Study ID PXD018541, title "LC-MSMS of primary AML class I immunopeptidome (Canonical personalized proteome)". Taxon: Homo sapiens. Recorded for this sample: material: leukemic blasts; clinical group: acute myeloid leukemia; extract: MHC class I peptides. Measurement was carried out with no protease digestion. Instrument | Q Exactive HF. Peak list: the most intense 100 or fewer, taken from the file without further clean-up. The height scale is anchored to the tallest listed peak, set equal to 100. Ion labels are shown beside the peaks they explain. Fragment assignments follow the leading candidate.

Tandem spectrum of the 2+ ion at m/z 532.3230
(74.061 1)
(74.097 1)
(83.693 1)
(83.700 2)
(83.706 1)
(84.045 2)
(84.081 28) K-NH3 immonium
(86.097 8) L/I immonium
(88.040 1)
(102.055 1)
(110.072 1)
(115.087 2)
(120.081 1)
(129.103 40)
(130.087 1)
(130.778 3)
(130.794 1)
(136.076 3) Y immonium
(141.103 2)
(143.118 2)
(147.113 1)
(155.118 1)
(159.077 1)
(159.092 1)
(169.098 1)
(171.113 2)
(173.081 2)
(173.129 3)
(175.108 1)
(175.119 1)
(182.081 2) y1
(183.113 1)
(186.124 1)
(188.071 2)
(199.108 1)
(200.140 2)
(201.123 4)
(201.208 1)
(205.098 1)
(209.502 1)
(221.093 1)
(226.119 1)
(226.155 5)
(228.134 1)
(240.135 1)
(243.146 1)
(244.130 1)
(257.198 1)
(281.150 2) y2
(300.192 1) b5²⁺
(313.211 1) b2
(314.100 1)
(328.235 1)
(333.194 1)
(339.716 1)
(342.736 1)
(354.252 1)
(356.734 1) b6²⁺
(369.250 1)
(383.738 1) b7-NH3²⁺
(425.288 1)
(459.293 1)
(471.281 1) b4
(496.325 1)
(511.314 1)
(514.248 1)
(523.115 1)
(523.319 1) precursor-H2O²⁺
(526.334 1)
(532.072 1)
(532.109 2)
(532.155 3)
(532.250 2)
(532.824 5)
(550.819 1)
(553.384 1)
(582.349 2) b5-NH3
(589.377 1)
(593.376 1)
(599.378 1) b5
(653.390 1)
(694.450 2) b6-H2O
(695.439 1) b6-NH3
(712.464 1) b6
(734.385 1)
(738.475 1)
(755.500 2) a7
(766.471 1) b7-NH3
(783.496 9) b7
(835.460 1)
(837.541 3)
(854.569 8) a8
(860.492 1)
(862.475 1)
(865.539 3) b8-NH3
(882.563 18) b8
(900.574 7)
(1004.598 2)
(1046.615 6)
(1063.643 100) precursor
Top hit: RRSAKIAVY
How sure: very likely
Elemental formula: C47H82N16O12
Error: +1.5 ppm
Protein: Zinc finger protein 512 (ZNF512, Q96ME7)
Location: 340-348
Organism: Homo sapiens
Measured neutral mass: 1062.631 Da
Order not shown by the fragments: S3-A4